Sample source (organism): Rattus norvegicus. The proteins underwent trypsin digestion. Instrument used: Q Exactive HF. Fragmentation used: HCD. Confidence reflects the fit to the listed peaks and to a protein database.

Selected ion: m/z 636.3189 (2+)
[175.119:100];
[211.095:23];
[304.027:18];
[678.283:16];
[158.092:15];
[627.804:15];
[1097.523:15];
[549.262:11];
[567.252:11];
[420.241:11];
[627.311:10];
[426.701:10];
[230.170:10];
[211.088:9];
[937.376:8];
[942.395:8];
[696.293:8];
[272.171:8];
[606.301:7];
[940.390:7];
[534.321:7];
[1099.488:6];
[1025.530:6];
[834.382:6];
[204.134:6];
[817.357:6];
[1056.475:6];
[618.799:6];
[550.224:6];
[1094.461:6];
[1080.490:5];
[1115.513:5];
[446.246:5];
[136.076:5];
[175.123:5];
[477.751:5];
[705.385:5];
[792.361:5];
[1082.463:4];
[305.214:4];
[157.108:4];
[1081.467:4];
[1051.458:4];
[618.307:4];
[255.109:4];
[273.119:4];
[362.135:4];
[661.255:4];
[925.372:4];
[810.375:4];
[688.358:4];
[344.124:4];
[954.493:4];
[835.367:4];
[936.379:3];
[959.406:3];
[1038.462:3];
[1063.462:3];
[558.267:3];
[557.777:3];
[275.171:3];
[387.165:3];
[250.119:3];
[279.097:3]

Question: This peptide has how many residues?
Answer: 7 residues long.

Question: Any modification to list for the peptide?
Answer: Yes. Present: a TMTpro tag on the N-terminus.

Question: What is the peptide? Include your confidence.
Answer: [+304.2071]-DRENYDR (prob. 85%)

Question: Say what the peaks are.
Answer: 136.08 Y immonium | 157.11 y1-H2O | 158.09 y1-NH3 | 175.12 y1 | 273.12 y2-NH3 | 279.10 int(YD) | 305.21 whole tag | 420.24 b1 | 426.70 y6^2 | 549.26 b6^2 | 550.22 y4-NH3 | 567.25 y4 | 627.31 prec-H2O^2 | 627.80 prec-NH3^2 | 678.28 y5-H2O | 688.36 b3-NH3 | 696.29 y5 | 705.39 b3 | 834.38 y6-H2O | 835.37 y6-NH3 | 1080.49 b6-NH3 | 1097.52 b6

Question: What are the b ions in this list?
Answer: b1, b3 and b6.